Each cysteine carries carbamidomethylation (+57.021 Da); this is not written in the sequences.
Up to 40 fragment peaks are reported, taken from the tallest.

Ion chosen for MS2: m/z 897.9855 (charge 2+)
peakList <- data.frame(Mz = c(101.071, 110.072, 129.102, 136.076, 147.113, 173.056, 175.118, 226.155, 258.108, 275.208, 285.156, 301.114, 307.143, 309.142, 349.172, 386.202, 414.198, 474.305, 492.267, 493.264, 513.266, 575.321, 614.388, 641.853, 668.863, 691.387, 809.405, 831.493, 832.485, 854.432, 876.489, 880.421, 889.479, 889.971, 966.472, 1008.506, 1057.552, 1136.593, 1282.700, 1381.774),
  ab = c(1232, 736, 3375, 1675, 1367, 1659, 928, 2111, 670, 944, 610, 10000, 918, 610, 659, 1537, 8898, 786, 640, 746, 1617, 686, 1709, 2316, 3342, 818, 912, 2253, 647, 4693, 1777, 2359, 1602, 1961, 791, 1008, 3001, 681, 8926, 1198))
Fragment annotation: 147.11 y1, 275.21 y2, 474.31 y4, 1057.55 y9, 1282.70 y11, 641.85 y11^2, 1381.77 y12, 691.39 y12^2, 173.06 b1, 301.11 b2, 414.20 b3, 513.27 b4, 129.10 y1-18, 386.20 a3, 226.16 internal PK, 101.07 Imm-Q
Proposed sequence: (carb)-EQIVPKPEEEVAQKK (0.99)
Formula: C78H131N21O27
Mass error: +2.3 ppm
Intensity explained: 60%
Bonds covered: 8 of 14
Taxon: Homo sapiens
Observed mass: 1793.956 Da
Residues whose order the peaks leave open: P5-K6, P7-V11, A12-Q13

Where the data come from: Sample species: Homo sapiens. Experimental condition: material: cell line; strain: KURAMOCHI. Protein cleavage by trypsin. Fragmentation technique: HCD.